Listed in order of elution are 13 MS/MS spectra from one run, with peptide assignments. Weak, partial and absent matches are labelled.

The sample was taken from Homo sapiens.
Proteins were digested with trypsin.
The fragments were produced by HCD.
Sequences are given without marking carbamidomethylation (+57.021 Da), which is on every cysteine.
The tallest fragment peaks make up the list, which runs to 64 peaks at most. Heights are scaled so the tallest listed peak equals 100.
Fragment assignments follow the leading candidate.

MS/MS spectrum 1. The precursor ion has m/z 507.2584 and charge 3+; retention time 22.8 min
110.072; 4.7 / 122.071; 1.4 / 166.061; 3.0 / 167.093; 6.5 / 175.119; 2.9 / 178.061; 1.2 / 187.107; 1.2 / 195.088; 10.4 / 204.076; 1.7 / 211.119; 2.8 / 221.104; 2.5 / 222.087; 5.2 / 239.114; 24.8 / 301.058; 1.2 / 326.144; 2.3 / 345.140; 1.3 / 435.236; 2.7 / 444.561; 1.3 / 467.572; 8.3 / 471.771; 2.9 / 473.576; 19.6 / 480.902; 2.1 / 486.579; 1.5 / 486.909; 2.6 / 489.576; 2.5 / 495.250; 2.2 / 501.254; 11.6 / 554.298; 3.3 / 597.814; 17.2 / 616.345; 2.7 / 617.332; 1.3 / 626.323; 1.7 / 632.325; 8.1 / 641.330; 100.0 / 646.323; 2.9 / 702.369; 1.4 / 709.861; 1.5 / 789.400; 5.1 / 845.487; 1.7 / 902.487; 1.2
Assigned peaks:
y1 175.119
y3 435.236
y9^2 554.298
y10^2 597.814
y11^2 641.330
y12^2 709.861
y12^3 473.576
b2 239.114
b3 326.144
y5-17 702.369
y6-17 789.400
y7-17 902.487
y11-18^2 632.325
b2-18 221.104
a2 211.119
precursor-18^3 501.254
immonium H 110.072
Candidate peptides: {"THSSSTISQRPYR": "99%"}
Monoisotopic mass: 1518.7539 Da
Precursor error: -0.3 ppm
Intensity explained: 76%
Bond coverage: 6 of 12

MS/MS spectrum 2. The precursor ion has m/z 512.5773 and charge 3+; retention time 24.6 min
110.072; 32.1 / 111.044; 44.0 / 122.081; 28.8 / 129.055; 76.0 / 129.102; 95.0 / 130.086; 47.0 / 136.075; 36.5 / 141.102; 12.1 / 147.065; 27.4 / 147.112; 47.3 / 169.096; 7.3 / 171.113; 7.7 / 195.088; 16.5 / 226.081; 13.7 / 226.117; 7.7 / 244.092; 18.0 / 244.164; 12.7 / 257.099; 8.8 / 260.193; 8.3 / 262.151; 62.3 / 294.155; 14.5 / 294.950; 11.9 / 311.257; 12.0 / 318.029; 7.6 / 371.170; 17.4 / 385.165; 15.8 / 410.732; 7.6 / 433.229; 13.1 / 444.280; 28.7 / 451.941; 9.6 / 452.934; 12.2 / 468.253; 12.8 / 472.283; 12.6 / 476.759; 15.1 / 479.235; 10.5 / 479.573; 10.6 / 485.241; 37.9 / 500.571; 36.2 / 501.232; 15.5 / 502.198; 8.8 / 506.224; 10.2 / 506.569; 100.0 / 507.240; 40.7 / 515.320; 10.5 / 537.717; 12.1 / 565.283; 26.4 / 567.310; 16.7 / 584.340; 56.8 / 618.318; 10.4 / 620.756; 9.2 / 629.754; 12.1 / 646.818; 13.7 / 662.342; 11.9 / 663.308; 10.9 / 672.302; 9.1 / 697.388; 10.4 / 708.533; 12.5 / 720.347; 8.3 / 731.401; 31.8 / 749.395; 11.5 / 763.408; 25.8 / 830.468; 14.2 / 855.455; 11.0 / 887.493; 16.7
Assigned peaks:
y1 147.112
y2 260.193
y4 444.280
y5 515.320
y6 662.342
y7 749.395
y9^2 501.232
y10^2 565.283
y11^2 646.818
b2 244.092
y1-18 129.102
y1-17 130.086
b2-18 226.081
b6-18^2 385.165
b8-18^2 502.198
b9-18^2 537.717
b11-18^2 629.754
precursor-18^3 506.569
immonium H 110.072
immonium Y 136.075
Candidate peptides: {"ENYKDHSM[Oxidation]APSLK": "99%"}
Monoisotopic mass: 1534.7086 Da
Precursor error: +1.0 ppm
Intensity explained: 40%
Bond coverage: 9 of 12

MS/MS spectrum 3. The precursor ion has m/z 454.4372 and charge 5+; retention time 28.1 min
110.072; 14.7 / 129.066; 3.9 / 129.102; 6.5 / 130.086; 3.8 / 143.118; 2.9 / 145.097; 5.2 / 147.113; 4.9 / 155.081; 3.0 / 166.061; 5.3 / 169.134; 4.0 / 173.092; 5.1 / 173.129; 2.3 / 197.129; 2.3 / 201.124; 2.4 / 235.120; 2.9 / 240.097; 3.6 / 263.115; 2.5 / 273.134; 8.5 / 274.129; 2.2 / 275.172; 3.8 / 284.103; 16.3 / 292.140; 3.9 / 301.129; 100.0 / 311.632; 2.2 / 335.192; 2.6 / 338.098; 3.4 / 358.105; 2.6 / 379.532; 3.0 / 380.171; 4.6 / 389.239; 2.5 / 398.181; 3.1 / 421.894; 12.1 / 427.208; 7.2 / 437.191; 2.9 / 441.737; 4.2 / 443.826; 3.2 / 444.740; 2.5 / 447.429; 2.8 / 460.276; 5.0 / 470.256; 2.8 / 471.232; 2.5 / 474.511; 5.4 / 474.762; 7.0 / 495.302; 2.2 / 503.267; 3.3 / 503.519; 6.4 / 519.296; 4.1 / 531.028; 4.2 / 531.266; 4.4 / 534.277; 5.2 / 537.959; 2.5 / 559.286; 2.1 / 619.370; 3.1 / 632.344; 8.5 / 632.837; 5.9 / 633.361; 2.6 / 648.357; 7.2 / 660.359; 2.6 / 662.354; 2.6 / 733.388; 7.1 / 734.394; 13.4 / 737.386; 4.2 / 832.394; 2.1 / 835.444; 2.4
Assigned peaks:
y1 147.113
y3 335.192
y6 648.357
y8^2 441.737
y10^2 534.277
y12^3 421.894
y1-18 129.102
y1-17 130.086
b2-18 240.097
immonium H 110.072
Candidate peptides: {"EQDQRPLHPVANPHAEISTK with an M+1 precursor": "90%"}
Monoisotopic mass: 2266.1454 Da
Intensity explained: 17%
Bond coverage: 6 of 19

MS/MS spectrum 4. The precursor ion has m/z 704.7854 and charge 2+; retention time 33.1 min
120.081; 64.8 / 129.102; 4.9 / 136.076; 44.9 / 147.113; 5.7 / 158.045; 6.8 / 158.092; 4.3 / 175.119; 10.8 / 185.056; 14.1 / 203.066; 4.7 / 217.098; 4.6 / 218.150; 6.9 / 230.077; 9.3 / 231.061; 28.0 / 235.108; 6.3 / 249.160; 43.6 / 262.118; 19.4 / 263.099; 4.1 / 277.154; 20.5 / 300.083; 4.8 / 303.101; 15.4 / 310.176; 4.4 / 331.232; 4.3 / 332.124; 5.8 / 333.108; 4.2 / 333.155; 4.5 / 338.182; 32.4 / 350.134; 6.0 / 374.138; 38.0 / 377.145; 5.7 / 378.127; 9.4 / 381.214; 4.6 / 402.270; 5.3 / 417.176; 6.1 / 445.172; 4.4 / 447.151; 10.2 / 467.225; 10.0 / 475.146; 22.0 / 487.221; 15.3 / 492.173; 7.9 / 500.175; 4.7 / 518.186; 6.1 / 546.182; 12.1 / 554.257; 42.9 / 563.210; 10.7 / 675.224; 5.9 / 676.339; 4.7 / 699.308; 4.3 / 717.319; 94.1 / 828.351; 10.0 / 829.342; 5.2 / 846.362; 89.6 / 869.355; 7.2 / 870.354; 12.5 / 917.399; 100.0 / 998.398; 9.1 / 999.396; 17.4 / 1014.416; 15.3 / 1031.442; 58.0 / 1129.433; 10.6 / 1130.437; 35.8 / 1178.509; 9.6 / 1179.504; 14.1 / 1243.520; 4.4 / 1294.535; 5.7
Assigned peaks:
y1 175.119
y2 338.182
y3 467.225
y4 554.257
y5 717.319
y6 846.362
y7 917.399
y8 1031.442
y9 1178.509
b2 231.061
b3 378.127
b4 492.173
b5 563.210
y1-17 158.092
y5-18 699.308
y6-18 828.351
y6-17 829.342
y8-17 1014.416
b4-17 475.146
b5-17 546.182
b6-17 675.224
a2 203.066
a3 350.134
internal FN 262.118
internal FNA 333.155
internal DFN 377.145
immonium F 120.081
immonium Y 136.076
Candidate peptides: {"N[Deamidated]DFNAEYSEYR": "99%"}
Monoisotopic mass: 1407.5579 Da
Precursor error: -1.2 ppm
Intensity explained: 66%
Bond coverage: 9 of 10

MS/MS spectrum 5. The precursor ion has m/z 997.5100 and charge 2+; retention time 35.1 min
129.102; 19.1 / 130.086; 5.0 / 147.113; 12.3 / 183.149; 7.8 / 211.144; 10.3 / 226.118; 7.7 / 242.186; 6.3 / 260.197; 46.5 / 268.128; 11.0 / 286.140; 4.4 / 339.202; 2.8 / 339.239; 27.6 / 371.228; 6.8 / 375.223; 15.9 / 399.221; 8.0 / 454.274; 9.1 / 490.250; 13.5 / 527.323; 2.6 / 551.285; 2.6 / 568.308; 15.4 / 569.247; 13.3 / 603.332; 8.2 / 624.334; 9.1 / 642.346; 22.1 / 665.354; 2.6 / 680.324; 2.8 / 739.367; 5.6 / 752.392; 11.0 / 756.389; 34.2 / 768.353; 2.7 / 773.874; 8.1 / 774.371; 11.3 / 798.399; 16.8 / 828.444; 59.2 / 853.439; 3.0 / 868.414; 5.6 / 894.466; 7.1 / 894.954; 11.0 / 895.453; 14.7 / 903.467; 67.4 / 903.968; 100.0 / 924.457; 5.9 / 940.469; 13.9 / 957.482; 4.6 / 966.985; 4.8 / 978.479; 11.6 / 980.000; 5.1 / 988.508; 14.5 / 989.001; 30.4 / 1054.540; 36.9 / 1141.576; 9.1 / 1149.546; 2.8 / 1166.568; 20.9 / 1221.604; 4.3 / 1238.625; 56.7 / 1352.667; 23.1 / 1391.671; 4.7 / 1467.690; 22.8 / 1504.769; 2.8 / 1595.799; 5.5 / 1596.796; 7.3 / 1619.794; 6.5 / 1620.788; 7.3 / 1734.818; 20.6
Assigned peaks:
y1 147.113
y2 260.197
y3 375.223
y4 490.250
y5 603.332
y7 828.444
y8 957.482
y9 1054.540
y10 1141.576
y11 1238.625
y12 1352.667
y13 1467.690
y14 1595.799
y14^2 798.399
y16^2 903.467
b3 286.140
b4 399.221
b5 527.323
b6 642.346
b7 756.389
b8 853.439
b9 940.469
b11 1166.568
b13 1391.671
b14 1504.769
b15 1619.794
b16 1734.818
b17^2 924.457
y1-18 129.102
y1-17 130.086
y2-18 242.186
y11-17 1221.604
y16-18^2 894.466
y16-17^2 894.954
b3-18 268.128
b6-18 624.334
b7-17 739.367
b11-17 1149.546
a4 371.228
precursor-18^2 988.508
precursor-17^2 989.001
internal PL-28 183.149
internal PL 211.144
internal PQ 226.118
internal PQL 339.202
internal PLK 339.239
internal PLKDN 568.308
internal PEPQLD 680.324
y16-17^2 iso1 895.453
y16^2 iso1 903.968
y14 iso1 1596.796
b15 iso1 1620.788
Candidate peptides: {"TSPLKDNPSPEPQLDDIK": "99%"}
Monoisotopic mass: 1993.0004 Da
Precursor error: +2.5 ppm
Intensity explained: 91%
Bond coverage: 15 of 17

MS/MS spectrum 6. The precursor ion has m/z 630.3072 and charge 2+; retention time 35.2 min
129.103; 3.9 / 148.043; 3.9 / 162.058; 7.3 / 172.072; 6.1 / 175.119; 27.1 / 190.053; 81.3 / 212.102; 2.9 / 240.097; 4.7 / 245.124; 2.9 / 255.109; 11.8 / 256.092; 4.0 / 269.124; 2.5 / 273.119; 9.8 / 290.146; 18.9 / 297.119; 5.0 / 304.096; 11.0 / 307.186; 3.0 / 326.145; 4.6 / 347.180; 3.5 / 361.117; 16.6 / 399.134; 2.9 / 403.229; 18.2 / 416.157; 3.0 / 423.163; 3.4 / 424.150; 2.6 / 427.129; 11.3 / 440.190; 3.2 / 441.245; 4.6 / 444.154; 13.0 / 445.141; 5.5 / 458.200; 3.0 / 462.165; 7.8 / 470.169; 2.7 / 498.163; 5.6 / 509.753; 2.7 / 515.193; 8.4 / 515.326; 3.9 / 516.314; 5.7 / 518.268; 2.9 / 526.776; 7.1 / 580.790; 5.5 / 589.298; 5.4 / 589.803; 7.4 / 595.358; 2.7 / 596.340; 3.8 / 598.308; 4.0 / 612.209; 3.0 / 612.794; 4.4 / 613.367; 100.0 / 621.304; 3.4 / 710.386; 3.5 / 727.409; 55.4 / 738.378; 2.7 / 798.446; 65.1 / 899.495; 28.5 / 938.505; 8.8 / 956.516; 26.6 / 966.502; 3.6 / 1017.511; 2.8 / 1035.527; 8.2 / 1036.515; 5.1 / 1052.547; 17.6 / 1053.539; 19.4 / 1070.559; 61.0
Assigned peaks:
y1 175.119
y2 290.146
y3 403.229
y4 516.314
y5 613.367
y5^2 307.186
y6 727.409
y7 798.446
y8 899.495
y9 956.516
y10 1070.559
b1 190.053
b2 304.096
b3 361.117
b4 462.165
y2-17 273.119
y5-18 595.358
y5-17 596.340
y6-17 710.386
y8-18^2 441.245
y9-18 938.505
y10-18 1052.547
y10-17 1053.539
y10-18^2 526.776
b2-64 240.097
b3-64 297.119
b4-18 444.154
b4-17 445.141
b5-18 515.193
a1 162.058
precursor-64^2 598.308
precursor-18^2 621.304
internal NG 172.072
internal NP 212.102
Candidate peptides: {"[Acetyl]-M[Oxidation]NGTANPLLDR": "99%"}
Monoisotopic mass: 1258.5976 Da
Precursor error: +1.8 ppm
Intensity explained: 83%
Bond coverage: 10 of 10

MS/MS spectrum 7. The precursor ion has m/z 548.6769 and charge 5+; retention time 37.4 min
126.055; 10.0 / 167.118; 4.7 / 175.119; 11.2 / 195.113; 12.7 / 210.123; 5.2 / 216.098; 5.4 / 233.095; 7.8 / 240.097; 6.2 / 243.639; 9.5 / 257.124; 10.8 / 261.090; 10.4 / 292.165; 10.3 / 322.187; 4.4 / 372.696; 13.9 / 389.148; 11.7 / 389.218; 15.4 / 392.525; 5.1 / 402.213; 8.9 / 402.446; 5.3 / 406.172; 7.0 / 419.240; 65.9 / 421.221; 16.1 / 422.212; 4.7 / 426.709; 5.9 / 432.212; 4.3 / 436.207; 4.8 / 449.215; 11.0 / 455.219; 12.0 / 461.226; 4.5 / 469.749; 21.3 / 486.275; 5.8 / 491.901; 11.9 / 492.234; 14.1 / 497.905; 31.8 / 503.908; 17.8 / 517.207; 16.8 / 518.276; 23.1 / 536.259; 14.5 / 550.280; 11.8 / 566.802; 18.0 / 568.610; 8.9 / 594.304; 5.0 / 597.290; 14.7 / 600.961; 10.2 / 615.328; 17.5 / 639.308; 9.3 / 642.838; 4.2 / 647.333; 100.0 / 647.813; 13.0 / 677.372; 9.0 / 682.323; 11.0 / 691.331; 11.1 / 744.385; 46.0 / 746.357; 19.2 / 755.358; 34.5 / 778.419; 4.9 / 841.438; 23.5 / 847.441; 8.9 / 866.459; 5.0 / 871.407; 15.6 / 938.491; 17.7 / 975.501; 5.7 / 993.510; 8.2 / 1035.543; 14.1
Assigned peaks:
y1 175.119
y2 322.187
y3 419.240
y3^2 210.123
y4 550.280
y5 647.333
y6 744.385
y6^2 372.696
y7 841.438
y7^2 421.221
y8 938.491
y8^2 469.749
y9 1035.543
y9^2 518.276
y10^2 566.802
y11^2 615.328
b2 261.090
b3 389.148
b4 517.207
b7 871.407
b7^2 436.207
b10^2 597.290
b11^2 647.813
b12^2 691.331
b13^2 755.358
y3-17 402.213
b12-18^2 682.323
b13-18^2 746.357
a2 233.095
internal PP-28 167.118
internal PP 195.113
internal SQ 216.098
internal QQ 257.124
internal PPP 292.165
internal PPPP 389.218
internal PPQTSQ 639.308
internal PTRPPQ 677.372
Candidate peptides: {"MEQQPTRPPQTSQPPPPPPPMPFR with an M+1 precursor": "90%"}
Monoisotopic mass: 2737.3469 Da
Intensity explained: 73%
Bond coverage: 18 of 23

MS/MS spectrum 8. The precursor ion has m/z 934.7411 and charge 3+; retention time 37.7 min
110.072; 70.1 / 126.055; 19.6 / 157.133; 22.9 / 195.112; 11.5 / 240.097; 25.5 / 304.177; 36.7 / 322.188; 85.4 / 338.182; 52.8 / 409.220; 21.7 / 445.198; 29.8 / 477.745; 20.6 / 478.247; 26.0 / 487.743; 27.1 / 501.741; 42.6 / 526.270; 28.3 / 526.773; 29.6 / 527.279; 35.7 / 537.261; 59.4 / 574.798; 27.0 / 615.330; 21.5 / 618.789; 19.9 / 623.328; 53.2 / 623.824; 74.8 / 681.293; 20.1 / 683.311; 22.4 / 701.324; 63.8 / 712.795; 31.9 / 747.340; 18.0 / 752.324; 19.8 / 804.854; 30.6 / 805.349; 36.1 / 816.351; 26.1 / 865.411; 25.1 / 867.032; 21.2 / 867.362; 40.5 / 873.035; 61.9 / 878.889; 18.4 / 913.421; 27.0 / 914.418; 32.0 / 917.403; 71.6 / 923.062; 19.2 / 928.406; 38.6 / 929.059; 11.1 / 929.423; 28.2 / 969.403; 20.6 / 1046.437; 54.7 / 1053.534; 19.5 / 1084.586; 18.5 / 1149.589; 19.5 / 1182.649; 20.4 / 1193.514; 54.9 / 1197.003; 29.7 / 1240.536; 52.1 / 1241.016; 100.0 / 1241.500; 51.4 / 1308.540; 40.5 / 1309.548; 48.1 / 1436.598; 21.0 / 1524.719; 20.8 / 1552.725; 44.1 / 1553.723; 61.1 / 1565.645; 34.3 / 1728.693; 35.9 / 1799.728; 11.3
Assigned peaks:
y2 338.182
y5 701.324
y6 816.351
y7 917.403
y8 1046.437
y9 1193.514
y10 1308.540
y11 1436.598
y12 1565.645
y13 1728.693
y14 1799.728
y19^2 1197.003
y20^2 1240.536
y21^3 873.035
b3 322.188
b4 409.220
b8 865.411
b9^2 501.741
b10^2 537.261
b11^2 618.789
b12^2 683.311
b13^2 747.340
b14^2 804.854
b3-18 304.177
a2 157.133
precursor-18^3 928.406
immonium H 110.072
b14^2 iso1 805.349
y10 iso1 1309.548
Candidate peptides: {"AIHSAEQQHAYEQDFETDYAEYR with an M+1 precursor": "90%"}
Monoisotopic mass: 2800.2001 Da
Intensity explained: 52%
Bond coverage: 15 of 22

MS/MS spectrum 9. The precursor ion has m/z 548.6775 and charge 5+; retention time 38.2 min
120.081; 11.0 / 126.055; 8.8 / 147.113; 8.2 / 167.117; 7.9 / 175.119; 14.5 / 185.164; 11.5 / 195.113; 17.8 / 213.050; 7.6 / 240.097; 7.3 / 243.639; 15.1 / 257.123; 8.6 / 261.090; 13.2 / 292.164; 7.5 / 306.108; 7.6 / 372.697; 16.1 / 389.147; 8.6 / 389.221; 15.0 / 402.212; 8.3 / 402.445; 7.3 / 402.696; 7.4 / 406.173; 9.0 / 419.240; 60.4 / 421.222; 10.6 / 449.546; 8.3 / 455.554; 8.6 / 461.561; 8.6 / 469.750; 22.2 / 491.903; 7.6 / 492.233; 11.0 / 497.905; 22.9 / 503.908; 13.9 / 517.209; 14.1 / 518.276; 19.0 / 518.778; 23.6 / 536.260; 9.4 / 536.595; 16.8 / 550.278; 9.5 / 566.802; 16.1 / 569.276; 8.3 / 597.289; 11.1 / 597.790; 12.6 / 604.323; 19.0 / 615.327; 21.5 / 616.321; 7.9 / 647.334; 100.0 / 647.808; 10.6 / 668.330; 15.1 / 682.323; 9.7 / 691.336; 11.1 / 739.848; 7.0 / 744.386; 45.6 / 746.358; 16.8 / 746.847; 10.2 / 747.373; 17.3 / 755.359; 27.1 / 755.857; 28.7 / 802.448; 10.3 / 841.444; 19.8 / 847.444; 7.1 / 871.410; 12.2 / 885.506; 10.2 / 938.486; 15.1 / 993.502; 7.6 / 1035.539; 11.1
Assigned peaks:
y1 175.119
y3 419.240
y4 550.278
y5 647.334
y6 744.386
y6^2 372.697
y7 841.444
y7^2 421.222
y8 938.486
y8^2 469.750
y9 1035.539
y9^2 518.276
y10^2 566.802
y11^2 615.327
b2 261.090
b3 389.147
b4 517.209
b7 871.410
b10^2 597.289
b11^2 647.808
b12^2 691.336
b13^2 755.359
y3-17 402.212
b12-18^2 682.323
b13-18^2 746.358
b13-17^2 746.847
internal PP-28 167.117
internal PP 195.113
internal QQ 257.123
internal PPP 292.164
internal PPPP 389.221
immonium F 120.081
y9^2 iso1 518.778
b10^2 iso1 597.790
b13^2 iso1 755.857
Candidate peptides: {"MEQQPTRPPQTSQPPPPPPPMPFR with an M+1 precursor": "90%"}
Monoisotopic mass: 2737.3469 Da
Intensity explained: 69%
Bond coverage: 17 of 23

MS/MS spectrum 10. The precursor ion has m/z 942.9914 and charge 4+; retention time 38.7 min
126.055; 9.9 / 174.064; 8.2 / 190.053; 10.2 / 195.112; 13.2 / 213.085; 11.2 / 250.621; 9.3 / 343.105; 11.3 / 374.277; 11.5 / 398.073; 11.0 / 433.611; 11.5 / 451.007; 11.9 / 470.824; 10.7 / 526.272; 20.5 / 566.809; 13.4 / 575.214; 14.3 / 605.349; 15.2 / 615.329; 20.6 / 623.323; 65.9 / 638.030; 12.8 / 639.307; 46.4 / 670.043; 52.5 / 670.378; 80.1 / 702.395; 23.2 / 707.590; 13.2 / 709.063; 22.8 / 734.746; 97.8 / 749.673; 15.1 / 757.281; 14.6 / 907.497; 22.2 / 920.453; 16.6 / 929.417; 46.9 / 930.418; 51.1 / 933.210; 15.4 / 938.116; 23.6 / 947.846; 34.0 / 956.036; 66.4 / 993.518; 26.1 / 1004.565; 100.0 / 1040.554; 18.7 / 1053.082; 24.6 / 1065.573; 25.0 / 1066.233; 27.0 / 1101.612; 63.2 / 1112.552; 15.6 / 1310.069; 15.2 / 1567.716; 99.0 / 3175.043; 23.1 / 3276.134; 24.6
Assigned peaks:
y17^2 907.497
y17^3 605.349
y18^2 956.036
y19^2 1004.565
y19^3 670.043
y20^2 1053.082
y20^3 702.395
y21^2 1101.612
y21^3 734.746
y30^3 1065.573
b1 190.053
b4 575.214
b7 929.417
b13 1567.716
internal PP 195.112
internal PPQTSQ 639.307
y19^3 iso1 670.378
b7 iso1 930.418
Candidate peptides: {"[Acetyl]-M[Oxidation]EQQPTRPPQTSQPPPPPPPMPFRAPTKPPVGPK": "60%"}

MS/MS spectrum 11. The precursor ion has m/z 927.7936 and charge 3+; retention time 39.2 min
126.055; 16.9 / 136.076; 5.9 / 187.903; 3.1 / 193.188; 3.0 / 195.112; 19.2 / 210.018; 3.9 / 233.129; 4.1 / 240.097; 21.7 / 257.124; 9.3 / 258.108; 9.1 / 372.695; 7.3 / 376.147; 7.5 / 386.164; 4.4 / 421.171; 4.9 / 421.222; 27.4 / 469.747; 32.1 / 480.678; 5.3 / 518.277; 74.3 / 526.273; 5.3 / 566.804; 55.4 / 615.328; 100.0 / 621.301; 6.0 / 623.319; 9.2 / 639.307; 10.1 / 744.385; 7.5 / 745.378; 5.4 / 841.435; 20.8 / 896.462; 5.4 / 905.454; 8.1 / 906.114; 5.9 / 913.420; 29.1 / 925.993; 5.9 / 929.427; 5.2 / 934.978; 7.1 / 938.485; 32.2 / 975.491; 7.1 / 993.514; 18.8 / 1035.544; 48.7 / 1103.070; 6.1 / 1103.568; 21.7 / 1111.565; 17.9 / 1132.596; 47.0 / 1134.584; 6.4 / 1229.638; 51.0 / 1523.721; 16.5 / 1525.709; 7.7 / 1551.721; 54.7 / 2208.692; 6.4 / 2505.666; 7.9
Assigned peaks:
y6 744.385
y6^2 372.695
y7 841.435
y7^2 421.222
y8 938.485
y8^2 469.747
y9 1035.544
y9^2 518.277
y10 1132.596
y10^2 566.804
y11 1229.638
y11^2 615.328
y20^2 1111.565
y20-17^2 1103.070
b16-18^2 913.420
internal PP 195.112
internal EQ-18 240.097
internal QQ 257.124
internal EQ 258.108
internal EQQ 386.164
internal PPQTSQ 639.307
Candidate peptides: {"[Carbamyl]-MEQQPTRPPQTSQPPPPPPPMPFR": "90%"}
Monoisotopic mass: 2780.3527 Da
Precursor error: +2.3 ppm
Intensity explained: 70%
Bond coverage: 7 of 23

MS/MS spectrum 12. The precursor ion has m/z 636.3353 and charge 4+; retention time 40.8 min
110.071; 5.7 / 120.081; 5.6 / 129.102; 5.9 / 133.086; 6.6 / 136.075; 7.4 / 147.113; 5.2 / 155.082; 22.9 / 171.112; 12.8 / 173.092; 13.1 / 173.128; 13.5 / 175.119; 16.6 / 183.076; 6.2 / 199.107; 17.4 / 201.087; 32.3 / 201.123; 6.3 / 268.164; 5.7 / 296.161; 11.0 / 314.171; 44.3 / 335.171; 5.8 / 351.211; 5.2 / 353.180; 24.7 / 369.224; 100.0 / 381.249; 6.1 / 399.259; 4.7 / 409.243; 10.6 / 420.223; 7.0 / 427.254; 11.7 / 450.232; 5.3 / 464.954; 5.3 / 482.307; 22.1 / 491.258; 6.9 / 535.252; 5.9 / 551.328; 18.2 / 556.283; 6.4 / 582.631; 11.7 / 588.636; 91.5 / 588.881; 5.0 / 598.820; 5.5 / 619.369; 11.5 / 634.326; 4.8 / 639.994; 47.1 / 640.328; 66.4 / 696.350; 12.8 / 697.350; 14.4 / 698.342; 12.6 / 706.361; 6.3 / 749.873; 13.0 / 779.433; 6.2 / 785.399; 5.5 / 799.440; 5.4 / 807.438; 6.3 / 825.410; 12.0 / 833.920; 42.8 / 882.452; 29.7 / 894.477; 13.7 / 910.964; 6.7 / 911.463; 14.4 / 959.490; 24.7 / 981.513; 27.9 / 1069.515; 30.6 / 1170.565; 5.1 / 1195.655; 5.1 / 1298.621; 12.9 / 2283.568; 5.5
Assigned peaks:
y1 175.119
y3 369.224
y4 482.307
y5 619.369
y7 807.438
y8 894.477
y9 981.513
y9^2 491.258
y11 1195.655
y13^2 706.361
y14^2 749.873
y15^2 785.399
y16^2 833.920
y16^3 556.283
y17^2 882.452
y17^3 588.636
y18^2 910.964
y19^2 959.490
y19^3 639.994
b2 201.087
b3 314.171
b4 427.254
b8 779.433
y3-18 351.211
y13-18^2 697.350
y16-17^2 825.410
b2-18 183.076
b3-18 296.161
b4-18 409.243
a2 173.092
a4 399.259
internal PG 155.082
internal PT-28 171.112
internal LS-28 173.128
internal PT 199.107
internal LS 201.123
internal PTPG 353.180
internal PGPPA 420.223
internal PTPGP 450.232
immonium H 110.071
y19^3 iso1 640.328
y18^2 iso1 911.463
Candidate peptides: {"EALLPTPGPPASTDTLSSSTHLPPR": "99%"}
Monoisotopic mass: 2541.3075 Da
Precursor error: +1.8 ppm
Intensity explained: 82%
Bond coverage: 18 of 24

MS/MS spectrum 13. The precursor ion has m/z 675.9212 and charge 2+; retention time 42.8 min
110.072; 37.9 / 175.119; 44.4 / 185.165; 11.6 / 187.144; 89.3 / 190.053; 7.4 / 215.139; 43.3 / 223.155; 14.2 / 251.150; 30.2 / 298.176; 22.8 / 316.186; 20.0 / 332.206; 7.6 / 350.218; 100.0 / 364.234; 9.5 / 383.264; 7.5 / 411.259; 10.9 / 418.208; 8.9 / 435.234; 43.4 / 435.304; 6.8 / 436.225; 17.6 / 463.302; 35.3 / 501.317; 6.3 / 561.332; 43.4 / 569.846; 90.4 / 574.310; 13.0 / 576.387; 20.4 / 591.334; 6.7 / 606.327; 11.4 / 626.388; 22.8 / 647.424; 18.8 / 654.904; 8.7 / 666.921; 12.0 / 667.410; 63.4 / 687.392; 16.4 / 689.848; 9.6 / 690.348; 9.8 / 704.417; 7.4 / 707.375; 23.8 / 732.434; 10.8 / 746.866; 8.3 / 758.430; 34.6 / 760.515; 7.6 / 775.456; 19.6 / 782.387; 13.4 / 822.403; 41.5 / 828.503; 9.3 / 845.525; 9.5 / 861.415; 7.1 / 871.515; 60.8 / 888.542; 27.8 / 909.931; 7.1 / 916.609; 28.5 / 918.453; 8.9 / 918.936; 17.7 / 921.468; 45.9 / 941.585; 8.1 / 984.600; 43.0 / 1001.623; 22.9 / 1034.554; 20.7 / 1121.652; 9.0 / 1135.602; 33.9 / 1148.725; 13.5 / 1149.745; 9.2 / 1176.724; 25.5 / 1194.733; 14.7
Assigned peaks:
y1 175.119
y3 435.234
y4 591.334
y5 704.417
y6 775.456
y7 888.542
y8 1001.623
y8^2 501.317
y9^2 569.846
y10^2 626.388
b3 350.218
b4 463.302
b5 576.387
b6 647.424
b7 760.515
b8 916.609
b10 1176.724
y3-17 418.208
y4-17 574.310
y5-17 687.392
y6-17 758.430
y7-17 871.515
y8-17 984.600
y9-17 1121.652
y9-17^2 561.332
b3-18 332.206
a2 185.165
a4 435.304
a10 1148.725
precursor-18^2 666.921
precursor-17^2 667.410
internal LH-28 223.155
internal LH 251.150
internal LHL 364.234
immonium H 110.072
Candidate peptides: {"VLHLLALRPYR": "99%"}
Monoisotopic mass: 1349.8296 Da
Precursor error: -1.3 ppm
Intensity explained: 64%
Bond coverage: 9 of 10